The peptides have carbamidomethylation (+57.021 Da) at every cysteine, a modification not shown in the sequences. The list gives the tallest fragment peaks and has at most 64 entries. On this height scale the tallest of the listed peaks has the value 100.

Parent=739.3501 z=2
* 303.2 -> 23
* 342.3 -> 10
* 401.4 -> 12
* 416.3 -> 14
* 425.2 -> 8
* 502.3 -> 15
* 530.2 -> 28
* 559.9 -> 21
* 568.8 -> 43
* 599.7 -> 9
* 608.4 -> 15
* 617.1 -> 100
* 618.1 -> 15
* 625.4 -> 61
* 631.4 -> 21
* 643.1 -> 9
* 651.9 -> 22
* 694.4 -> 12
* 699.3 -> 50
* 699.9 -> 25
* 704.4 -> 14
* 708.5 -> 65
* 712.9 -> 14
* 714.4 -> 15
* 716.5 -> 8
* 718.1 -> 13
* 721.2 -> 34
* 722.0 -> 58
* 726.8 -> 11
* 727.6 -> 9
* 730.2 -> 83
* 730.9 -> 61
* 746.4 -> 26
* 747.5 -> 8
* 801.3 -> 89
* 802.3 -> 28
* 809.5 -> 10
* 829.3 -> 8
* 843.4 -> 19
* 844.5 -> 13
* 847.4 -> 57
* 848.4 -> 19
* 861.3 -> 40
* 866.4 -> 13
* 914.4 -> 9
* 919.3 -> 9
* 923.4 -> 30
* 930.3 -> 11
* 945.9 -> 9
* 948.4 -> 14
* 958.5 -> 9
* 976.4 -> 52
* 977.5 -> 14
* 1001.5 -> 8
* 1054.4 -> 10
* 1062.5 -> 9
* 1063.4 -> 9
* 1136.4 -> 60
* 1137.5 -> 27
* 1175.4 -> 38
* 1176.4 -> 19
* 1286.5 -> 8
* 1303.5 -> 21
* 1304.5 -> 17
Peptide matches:
#1 DLLCETESNIQR (prob. 0.99)
Molecular formula: C59H100N18O24S
Calculated monoisotopic mass: 1476.6879 Da
Mass error: -1.5 ppm
Explained intensity: 49%
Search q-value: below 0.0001
Species: Magallana gigas
Neutral mass: 1476.686 Da
Order taken from the database: D1-L2
Marked peaks:
303.2,y2 +QR
416.3,y3 +I
530.2,y4 +N
746.4,y6 +ES
847.4,y7 +T
976.4,y8 +E
1136.4,y9 +C
568.8,y9++
625.4,y10++ +L
342.3,b3 +DLL
502.3,b4 +C
631.4,b5 +E
861.3,b7 +TE
948.4,b8 +S
1062.5,b9 +N
1175.4,b10 +I
1303.5,b11 +Q
714.4,b6-H2O
843.4,b7-H2O
930.3,b8-H2O
1286.5,b11-NH3
730.2,parent-H2O++
747.5,y6 isotope
844.5,b7-H2O isotope
848.4,y7 isotope
977.5,y8 isotope
1137.5,y9 isotope
1176.4,b10 isotope
1304.5,b11 isotope

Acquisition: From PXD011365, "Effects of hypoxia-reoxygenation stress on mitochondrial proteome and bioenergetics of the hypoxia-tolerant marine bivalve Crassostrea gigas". The biological material was derived from Magallana gigas. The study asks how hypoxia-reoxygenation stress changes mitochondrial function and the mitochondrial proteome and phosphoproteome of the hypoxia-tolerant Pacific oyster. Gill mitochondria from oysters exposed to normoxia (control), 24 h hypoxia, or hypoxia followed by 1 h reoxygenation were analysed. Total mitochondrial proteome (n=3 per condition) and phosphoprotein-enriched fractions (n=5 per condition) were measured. Recorded for this sample: material: gill mitochondria; extract: phosphoprotein-enriched mitochondrial proteins. Proteins were proteolysed with trypsin. Fragment m/z values are accurate only to about 0.5.